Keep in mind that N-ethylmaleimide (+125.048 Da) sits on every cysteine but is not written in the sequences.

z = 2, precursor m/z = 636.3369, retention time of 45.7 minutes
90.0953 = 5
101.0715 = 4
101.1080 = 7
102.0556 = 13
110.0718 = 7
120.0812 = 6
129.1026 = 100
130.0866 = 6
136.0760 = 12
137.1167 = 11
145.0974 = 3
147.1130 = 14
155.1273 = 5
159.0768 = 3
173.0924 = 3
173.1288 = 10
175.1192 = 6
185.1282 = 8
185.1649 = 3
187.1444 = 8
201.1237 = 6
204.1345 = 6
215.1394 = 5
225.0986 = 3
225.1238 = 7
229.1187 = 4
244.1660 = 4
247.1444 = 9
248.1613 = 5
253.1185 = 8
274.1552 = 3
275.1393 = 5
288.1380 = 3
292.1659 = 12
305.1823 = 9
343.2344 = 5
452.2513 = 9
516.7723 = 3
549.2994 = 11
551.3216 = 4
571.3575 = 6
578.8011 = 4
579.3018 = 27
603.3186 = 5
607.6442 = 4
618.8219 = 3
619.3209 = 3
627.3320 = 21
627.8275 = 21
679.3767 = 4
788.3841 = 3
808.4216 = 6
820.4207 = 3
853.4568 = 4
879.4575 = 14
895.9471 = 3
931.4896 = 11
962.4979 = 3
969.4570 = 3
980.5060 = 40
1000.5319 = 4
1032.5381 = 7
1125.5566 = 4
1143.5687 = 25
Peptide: KYTAEQVFGTK 99%
Intensity explained: 60% | Bond coverage: 10 of 10 | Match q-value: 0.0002 | Organism: Drosophila melanogaster
Identified fragments: {"147.1130": "y1", "248.1613": "y2", "305.1823": "y3", "452.2513": "y4", "551.3216": "y5", "679.3767": "y6", "808.4216": "y7", "879.4575": "y8", "980.5060": "y9", "1143.5687": "y10", "292.1659": "b2", "820.4207": "b7", "1125.5566": "b10", "129.1026": "y1-H2O", "130.0866": "y1-NH3", "962.4979": "y9-H2O", "274.1552": "b2-H2O", "275.1393": "b2-NH3", "101.1080": "a1", "627.3320": "prec-H2O^2", "627.8275": "prec-NH3^2", "101.0715": "Q immonium", "102.0556": "E immonium", "120.0812": "F immonium", "136.0760": "Y immonium"}

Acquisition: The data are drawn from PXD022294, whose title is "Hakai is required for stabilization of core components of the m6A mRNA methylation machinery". Organism of origin: Drosophila melanogaster. Recorded for this sample: strain: S2R+; material: cells; silac mix: Hakai knockdown (heavy) vs lacZ control knockdown (light), forward. The protease used was trypsin. Fragmentation: HCD; instrument: Q Exactive Plus.